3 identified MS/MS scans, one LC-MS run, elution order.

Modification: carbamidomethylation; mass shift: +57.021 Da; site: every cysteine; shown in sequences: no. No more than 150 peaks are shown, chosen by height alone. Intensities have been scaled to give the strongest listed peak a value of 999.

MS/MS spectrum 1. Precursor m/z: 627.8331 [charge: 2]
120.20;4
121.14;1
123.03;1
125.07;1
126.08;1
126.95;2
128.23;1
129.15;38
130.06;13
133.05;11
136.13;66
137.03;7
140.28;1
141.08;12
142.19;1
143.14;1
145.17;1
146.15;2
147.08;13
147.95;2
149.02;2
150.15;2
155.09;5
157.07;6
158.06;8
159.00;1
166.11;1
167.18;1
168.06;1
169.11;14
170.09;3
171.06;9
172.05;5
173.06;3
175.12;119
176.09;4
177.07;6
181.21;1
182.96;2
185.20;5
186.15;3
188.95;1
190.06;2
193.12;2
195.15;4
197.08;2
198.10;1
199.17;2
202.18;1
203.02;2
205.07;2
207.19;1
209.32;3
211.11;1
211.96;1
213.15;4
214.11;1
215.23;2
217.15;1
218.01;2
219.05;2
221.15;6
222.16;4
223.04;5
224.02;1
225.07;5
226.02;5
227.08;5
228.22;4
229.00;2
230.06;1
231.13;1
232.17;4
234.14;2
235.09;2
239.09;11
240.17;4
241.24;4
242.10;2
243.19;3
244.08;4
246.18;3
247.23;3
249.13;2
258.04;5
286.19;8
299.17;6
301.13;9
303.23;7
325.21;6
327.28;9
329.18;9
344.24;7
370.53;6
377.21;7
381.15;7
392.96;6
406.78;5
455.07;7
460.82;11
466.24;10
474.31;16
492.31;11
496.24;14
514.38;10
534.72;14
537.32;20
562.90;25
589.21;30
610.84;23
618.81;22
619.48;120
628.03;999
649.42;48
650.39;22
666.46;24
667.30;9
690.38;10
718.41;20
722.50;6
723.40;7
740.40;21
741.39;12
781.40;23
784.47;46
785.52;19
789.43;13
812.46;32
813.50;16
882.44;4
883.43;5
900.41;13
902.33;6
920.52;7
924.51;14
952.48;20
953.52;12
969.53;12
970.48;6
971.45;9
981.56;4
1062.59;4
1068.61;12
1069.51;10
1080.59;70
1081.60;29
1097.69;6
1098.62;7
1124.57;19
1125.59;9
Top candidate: IGFRDEAYKR, high
Peak identities: y1 175.12, b9 1080.59, imm(Y) 136.13, b5 589.21, b9 M+1 1081.60, y5 666.46, y6 781.40, parent-H2O(2+) 618.81, b6 718.41, y4 537.32, b8 952.48, y9-NH3 1124.57, b4 474.31, a8 924.51, b7 789.43, b8 M+1 953.52, a6 690.38, y3 466.24, y9-NH3 M+1 1125.59, y5 M+1 667.30, b2 171.06, y2 303.23, y7-NH3 920.52, imm(F) 120.20, b9-H2O 1062.59

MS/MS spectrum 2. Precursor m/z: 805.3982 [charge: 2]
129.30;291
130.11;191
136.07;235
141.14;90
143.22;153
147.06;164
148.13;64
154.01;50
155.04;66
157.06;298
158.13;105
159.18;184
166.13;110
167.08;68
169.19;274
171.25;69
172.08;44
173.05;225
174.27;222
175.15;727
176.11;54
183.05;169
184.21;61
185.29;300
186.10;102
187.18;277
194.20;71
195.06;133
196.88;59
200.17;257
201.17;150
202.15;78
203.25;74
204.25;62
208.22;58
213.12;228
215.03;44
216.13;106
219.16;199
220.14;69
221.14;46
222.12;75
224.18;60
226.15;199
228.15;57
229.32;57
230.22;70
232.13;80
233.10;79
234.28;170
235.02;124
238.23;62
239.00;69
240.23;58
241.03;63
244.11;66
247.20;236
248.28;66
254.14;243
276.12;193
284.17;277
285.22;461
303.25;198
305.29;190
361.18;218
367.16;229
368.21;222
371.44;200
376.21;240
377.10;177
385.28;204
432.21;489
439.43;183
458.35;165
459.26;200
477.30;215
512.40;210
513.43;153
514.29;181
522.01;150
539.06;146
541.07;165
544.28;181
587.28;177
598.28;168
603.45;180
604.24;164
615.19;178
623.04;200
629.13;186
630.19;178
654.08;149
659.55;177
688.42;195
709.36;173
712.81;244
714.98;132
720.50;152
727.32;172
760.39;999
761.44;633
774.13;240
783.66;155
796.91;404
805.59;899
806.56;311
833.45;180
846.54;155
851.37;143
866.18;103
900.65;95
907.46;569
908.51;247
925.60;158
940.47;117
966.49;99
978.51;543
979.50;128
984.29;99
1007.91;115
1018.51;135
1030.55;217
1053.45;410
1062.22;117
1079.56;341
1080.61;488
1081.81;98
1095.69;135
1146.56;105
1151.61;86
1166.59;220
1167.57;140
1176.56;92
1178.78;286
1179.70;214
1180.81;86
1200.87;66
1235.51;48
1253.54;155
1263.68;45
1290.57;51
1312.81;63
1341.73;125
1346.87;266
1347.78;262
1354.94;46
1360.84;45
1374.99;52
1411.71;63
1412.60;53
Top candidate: VGQM[Oxidation]VTAFPDATAASK, high
Peak identities: y8 760.39, y8 M+1 761.44, y9 907.46, y10 978.51, b4 432.21, b3 285.22, y11 1079.56, b2 157.06, y9 M+1 908.51, y4 376.21, y5 477.30, y5-H2O 459.26, y3 305.29, b5-NH3 514.29, b8-NH3 833.45, y2 234.28, y1 147.06, y10 M+1 979.50, y2-H2O 216.13

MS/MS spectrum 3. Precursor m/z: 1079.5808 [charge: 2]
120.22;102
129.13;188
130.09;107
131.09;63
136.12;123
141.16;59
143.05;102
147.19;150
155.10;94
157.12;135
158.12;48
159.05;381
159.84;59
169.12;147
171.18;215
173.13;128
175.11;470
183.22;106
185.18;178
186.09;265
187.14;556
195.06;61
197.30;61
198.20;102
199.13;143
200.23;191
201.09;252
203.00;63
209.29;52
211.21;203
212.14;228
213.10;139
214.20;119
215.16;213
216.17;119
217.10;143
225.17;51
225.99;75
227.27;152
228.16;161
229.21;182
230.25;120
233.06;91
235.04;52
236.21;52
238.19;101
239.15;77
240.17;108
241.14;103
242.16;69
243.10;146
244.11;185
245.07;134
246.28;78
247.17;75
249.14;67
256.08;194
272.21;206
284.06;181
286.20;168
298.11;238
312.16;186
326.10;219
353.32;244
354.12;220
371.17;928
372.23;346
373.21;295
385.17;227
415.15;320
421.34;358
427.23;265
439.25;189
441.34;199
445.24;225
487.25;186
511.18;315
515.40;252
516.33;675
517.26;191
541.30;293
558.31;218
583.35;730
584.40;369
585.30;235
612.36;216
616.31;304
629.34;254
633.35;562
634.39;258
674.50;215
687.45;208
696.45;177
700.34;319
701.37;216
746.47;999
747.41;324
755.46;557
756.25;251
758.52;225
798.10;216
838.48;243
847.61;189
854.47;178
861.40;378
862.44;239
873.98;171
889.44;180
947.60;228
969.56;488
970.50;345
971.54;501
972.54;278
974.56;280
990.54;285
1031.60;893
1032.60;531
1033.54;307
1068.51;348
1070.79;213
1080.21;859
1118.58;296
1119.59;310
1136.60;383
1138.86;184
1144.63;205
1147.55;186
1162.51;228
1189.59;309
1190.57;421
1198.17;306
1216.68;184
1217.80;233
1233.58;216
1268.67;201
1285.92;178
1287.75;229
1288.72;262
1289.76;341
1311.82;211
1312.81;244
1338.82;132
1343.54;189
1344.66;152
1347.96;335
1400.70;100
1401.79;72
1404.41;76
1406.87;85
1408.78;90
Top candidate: IALIDGTWVAFPTVEQLER, fairly high
Peak identities: b6 583.35, y8 971.54, b9 969.56, y1 175.11, imm(W) 159.05, b6 M+1 584.40, b9 M+1 970.50, y10 1189.59, y9 1118.58, y8 M+1 972.54, y11 1288.72, b3 298.11, y5 674.50, parent-H2O(2+) 1070.79, b2 185.18, y2-H2O 286.20, a2 or y1-H2O 157.12, imm(F) 120.22

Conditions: Material from Mycolicibacterium smegmatis was analysed. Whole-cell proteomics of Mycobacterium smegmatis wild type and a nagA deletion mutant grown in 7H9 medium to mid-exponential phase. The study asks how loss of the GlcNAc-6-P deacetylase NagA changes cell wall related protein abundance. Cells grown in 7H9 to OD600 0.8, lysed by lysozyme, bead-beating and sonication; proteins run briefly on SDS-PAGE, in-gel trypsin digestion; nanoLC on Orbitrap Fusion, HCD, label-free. Conditions of this sample: material: whole cells; medium: Middlebrook 7H9; time: mid-exponential phase (OD600 0.8); genotype: wild type. Protease: trypsin. Acquisition instrument: Orbitrap Fusion. Expect fragment mass errors of up to 0.5 m/z.